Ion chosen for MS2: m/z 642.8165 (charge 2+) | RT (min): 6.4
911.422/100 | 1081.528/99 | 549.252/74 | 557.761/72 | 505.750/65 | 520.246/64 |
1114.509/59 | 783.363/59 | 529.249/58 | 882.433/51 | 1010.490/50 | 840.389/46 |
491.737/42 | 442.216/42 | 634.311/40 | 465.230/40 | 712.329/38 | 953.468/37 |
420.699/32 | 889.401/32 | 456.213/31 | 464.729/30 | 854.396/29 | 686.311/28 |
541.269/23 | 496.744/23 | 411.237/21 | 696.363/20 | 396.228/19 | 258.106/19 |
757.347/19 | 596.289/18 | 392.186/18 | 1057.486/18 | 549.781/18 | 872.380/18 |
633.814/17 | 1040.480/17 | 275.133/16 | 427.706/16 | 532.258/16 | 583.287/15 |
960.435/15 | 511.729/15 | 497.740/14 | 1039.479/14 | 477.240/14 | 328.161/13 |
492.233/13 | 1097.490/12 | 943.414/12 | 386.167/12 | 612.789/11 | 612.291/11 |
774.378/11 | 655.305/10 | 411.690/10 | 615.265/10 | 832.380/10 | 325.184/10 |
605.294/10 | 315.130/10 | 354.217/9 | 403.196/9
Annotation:
y3-NH3	258.11
y3	275.13
y4-NH3	315.13
b4	325.18
internal AGAQ	328.16
y5-NH3	386.17
b5	396.23
y5	403.20
b11^2+	477.24
b12-H2O^2+	496.74
b12^2+	505.75
y12-H2O^2+	520.25
y12^2+	529.25
b13-H2O^2+	532.26
b13^2+	541.27
y13-NH3^2+	549.25
y13^2+	557.76
b14-H2O^2+	596.29
b14^2+	605.29
parent-H2O^2+	633.81
parent-NH3^2+	634.31
b8	696.36
y9	832.38
y10-NH3	872.38
b10	882.43
y10	889.40
y11-NH3	943.41
b11	953.47
y11	960.44
b12	1010.49
y12-H2O	1039.48
y12-NH3	1040.48
y12	1057.49
b13	1081.53
y13-NH3	1097.49
y13	1114.51
Rank 1: AVGPAGKDGEAGAQG 99%
Mass error: +6.1 ppm; Matched intensity: 59%; Cleavages seen: 11 of 14; Protein match: Collagen alpha-1(I) chain (Col1a1, P11087); Taxon: Mus musculus; Observed mass: 1283.618 Da; Order taken from the database: A1-V2, K7-D8, G9-E10

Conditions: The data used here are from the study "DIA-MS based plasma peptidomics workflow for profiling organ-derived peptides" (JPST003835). Biological source: Mus musculus. Recorded for this sample: material: plasma; extract: endogenous peptide extract. The samples were not digested with a protease. Analysis was carried out on timsTOF HT.